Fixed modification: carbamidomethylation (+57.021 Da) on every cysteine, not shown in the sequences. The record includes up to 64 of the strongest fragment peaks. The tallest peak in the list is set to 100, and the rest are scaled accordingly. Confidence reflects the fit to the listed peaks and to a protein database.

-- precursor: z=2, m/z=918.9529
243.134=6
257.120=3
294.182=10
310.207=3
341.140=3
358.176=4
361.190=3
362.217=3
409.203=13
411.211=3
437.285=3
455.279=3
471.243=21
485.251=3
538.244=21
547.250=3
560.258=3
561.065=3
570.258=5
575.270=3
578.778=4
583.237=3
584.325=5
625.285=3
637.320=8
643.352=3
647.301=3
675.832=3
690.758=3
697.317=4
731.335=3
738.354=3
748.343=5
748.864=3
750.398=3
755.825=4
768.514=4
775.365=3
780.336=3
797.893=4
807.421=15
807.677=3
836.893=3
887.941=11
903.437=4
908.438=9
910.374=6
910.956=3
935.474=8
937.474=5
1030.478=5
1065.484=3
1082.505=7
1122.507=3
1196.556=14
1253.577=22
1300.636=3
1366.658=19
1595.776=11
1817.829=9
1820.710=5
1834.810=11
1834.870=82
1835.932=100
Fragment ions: 294.182 = y2, 409.203 = y3, 538.244 = y4, 637.320 = y5, 750.398 = y6, 807.421 = y7, 935.474 = y8, 1082.505 = y9, 1196.556 = y10, 1253.577 = y11, 1366.658 = y12, 748.343 = y13^2, 797.893 = y14^2, 243.134 = b2, 471.243 = b4, 584.325 = b5, 1030.478 = b9, 1065.484 = y9-NH3, 738.354 = b7-NH3
Putative peptide: LEVELGNM(ox)QGLVEDFK
Probability: 0.99
PTMs: oxidation on M8
Molecular formula: C80H129N19O28S
Theoretical neutral mass: 1835.8975 Da
Intensity explained: 35%
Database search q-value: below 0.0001

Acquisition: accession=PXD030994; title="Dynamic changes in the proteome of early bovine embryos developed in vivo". The sample derives from Bos taurus. Conditions of this sample: strain: Holstein (donor dams); material: pooled embryos; setting: developed in vivo; time: blastocyst. Proteolytic enzyme: trypsin. Instrument used: timsTOF Pro.